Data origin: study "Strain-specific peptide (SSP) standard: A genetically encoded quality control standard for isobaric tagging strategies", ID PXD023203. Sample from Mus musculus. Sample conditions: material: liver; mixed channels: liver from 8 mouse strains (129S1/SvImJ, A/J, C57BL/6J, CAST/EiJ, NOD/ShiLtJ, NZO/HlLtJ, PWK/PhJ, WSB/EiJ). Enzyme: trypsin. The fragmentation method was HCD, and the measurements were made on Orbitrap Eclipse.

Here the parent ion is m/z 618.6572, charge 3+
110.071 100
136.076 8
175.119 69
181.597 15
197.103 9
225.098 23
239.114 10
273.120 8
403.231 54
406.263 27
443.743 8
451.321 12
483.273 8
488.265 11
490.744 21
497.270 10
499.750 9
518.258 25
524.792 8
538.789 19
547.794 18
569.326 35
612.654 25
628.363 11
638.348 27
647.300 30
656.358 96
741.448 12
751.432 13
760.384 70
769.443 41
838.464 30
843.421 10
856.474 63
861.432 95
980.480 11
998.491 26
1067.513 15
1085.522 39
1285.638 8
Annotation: 110.071: imm(H), 136.076: imm(Y), 175.119: y1, 197.103: internal SH-CO, 225.098: internal SH, 239.114: internal HT, 273.120: y2-NH3, 403.231: y3, 406.263: b1, 488.265: b6-H2O(2+), 490.744: y8-H2O(2+), 497.270: b6(2+), 499.750: y8(2+), 518.258: y4, 538.789: b7-H2O(2+), 547.794: b7(2+), 569.326: b2, 612.654: p-H2O(3+), 628.363: a3, 638.348: b3-H2O, 647.300: y5, 656.358: b3, 741.448: a4, 751.432: b4-H2O, 760.384: y6, 769.443: b4, 838.464: b5-H2O, 843.421: y7-H2O, 856.474: b5, 861.432: y7, 980.480: y8-H2O, 998.491: y8, 1067.513: y9-H2O, 1085.522: y9, 1285.638: y11
Putative IDs:
  [TMTpro]-TYSISHTLEDLDR | near certain, 99%
Calculated monoisotopic mass: 1852.9491 Da
Matched intensity: 96%
Protein's organism: Mus musculus
Observed mass: 1852.950 Da
Order not shown by the fragments: L11-D12